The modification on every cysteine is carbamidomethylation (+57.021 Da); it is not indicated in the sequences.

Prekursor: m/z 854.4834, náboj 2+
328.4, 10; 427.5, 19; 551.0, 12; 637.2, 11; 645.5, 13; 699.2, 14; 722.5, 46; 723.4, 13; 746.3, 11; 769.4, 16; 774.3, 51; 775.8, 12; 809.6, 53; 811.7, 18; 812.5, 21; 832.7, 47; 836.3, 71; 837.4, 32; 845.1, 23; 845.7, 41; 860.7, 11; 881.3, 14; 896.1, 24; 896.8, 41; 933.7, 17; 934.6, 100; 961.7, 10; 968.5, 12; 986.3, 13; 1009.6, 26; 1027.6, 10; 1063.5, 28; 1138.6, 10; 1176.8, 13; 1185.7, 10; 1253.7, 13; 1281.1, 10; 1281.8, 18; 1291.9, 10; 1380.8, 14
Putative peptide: ILVEDELSSPVVVFR[+6.0201]
Match confidence: secure
Mods: a heavy SILAC label on R15
Intensity explained: 39%
Measured neutral mass: 1706.952 Da
Explained peaks: 328.4 y2, 427.5 y3, 699.2 b6, 722.5 y6, 723.4 y6+i, 809.6 y7, 812.5 b7, 845.7 precursor-H2O(2+), 896.8 y8, 968.5 b9-H2O, 986.3 b9, 1009.6 y9, 1138.6 y10, 1253.7 y11, 1281.8 b12, 1380.8 b13

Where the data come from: The analysed material came from Mus musculus. The sample: strain: TtT/GF; material: cultured cells; silac mix: vehicle (light) and SB431542 TGFβ receptor I inhibitor (heavy); fraction: fraction 2. Protease used: trypsin. Acquisition was done on LTQ Orbitrap. Fragments were measured at unit resolution, so match them within 0.5 m/z.